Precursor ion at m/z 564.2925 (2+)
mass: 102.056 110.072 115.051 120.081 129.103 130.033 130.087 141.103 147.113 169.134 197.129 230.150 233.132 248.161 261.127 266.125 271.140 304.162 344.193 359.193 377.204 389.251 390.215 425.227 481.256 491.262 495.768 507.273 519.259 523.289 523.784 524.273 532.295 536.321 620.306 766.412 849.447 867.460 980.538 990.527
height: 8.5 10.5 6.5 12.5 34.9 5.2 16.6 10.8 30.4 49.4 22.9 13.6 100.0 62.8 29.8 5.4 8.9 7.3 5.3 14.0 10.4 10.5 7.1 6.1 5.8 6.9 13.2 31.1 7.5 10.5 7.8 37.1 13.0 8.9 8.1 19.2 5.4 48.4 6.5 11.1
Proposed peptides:
1. M(+15.99)LTK(+114.04)FETK [confident]
Modified residues: oxidation on M1 and a diglycine remnant of ubiquitin on K4 | Theoretical neutral mass: 1126.5692 Da | Precursor error: +1.1 ppm | Explained intensity: 72% | Backbone bonds with an ion: 7 of 7 | From protein: Coatomer subunit alpha (COPA, P53621) | Residues: 1-8 | Order taken from the database: none
Identified fragments: imm. E 102.056, imm. F 120.081, y1-H2O 129.103, y1-NH3 130.087, y1 147.113, b2-CH4SO 197.129, y2-H2O 230.150, a2 233.132, y2 248.161, b2 261.127, TK(+114.04) internal 344.193, y3-H2O 359.193, y3 377.204, K(+114.04)F internal 390.215, y6-H2O^2 425.227, TK(+114.04)F internal 491.262, K(+114.04)FE internal 519.259, y4 524.273, precursor-CH4SO^2 532.295, TK(+114.04)FE internal 620.306, y5 766.412, y6-H2O 849.447, y6 867.460, y7 980.538

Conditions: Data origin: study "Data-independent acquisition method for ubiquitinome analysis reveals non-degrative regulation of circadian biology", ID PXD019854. Taxonomy: Homo sapiens. Protease for the digest: trypsin. The fragmentation method was HCD, and the measurements were made on Q Exactive.